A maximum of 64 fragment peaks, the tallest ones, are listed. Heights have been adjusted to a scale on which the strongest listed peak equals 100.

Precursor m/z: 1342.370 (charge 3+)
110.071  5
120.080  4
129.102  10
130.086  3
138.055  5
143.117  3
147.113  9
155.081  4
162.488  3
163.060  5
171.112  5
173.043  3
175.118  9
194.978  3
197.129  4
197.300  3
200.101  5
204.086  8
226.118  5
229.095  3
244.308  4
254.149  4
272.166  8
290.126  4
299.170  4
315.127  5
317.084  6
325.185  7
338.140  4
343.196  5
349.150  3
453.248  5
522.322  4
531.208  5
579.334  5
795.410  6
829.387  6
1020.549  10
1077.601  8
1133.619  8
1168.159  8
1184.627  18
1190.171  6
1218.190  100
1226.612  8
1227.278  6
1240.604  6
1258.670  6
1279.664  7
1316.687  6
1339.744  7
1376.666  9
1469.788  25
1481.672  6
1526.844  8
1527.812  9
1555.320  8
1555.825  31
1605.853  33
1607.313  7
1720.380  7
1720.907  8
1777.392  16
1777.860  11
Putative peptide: VATAQDDITGDGTTSNVLIIGELLKQADLYISEGLHPR with an M+1 precursor (65%); else VATAQDDITGDGTTSNVLIIGELLKQ[Deamidated]ADLYISEGLHPR (20%)
From protein: T-complex protein 1 subunit zeta (CCT6A, P40227); Measured neutral mass: 4024.088 Da (M+1 peak)
What each peak is (first sequence): [(1605.85, "y30^2"), (1555.83, "y29^2 iso1"), (1184.63, "y10"), (1777.39, "y33^2"), (175.12, "y1"), (1555.32, "y29^2"), (325.19, "b4-H2O"), (1339.74, "y24^2"), (795.41, "y7"), (171.11, "b2"), (315.13, "internal AQD"), (110.07, "imm. H"), (453.25, "b5-H2O"), (343.20, "b4"), (579.33, "y5"), (254.15, "b3-H2O"), (143.12, "a2")]

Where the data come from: This one is from Homo sapiens. The proteins had been digested by trypsin. The spectra were recorded with HCD fragmentation.